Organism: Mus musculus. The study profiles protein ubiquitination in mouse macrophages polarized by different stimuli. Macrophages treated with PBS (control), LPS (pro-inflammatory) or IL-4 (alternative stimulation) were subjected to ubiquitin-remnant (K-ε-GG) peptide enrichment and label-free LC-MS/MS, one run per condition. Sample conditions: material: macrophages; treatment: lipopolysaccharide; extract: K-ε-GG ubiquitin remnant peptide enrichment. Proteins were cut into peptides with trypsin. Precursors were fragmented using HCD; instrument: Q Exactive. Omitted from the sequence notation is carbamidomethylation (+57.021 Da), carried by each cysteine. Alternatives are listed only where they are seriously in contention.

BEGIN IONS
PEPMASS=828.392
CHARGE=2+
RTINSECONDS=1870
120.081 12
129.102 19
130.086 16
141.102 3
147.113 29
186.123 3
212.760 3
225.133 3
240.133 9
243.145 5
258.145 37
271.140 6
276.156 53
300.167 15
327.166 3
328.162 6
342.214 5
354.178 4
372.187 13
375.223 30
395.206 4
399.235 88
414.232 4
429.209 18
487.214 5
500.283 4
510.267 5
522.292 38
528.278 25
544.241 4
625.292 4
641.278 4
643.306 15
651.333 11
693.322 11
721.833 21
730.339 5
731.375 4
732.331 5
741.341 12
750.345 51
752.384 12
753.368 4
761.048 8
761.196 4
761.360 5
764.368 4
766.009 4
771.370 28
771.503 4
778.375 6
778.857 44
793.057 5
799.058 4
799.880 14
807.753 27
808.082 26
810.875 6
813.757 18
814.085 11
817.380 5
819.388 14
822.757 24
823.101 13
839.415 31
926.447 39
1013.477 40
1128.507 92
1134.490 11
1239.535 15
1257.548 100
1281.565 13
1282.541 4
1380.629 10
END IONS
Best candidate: VGK(+114.04)EDSSSTEFVEK
P(correct): 99%
Mods: a diglycine remnant of ubiquitin on K3
Share of listed intensity explained: 74%
Cleavages seen: 13 of 13
Organism: Mus musculus
Labelled peaks: immonium F = 120.081; a_2 = 129.102; y_1-NH3 = 130.086; y_1 = 147.113; y_2-H2O = 258.145; y_2 = 276.156; int. GK(+114.04) = 300.167; int. K(+114.04)E-H2O = 354.178; int. K(+114.04)E = 372.187; y_3 = 375.223; b_3 = 399.235; int. GK(+114.04)E = 429.209; int. K(+114.04)ED = 487.214; a_4 = 500.283; b_4-H2O = 510.267; y_4 = 522.292; b_4 = 528.278; b_5-H2O = 625.292; b_11++ = 641.278; b_5 = 643.306; y_5 = 651.333; b_6 = 730.339; y_12-H2O++ = 741.341; y_12++ = 750.345; y_6 = 752.384; y_13++ = 778.857; precursor-H2O++ = 819.388; y_7 = 839.415; y_8 = 926.447; y_9 = 1013.477; y_10 = 1128.507; b_10 = 1134.490; y_11-H2O = 1239.535; y_11 = 1257.548; b_11 = 1281.565; b_12 = 1380.629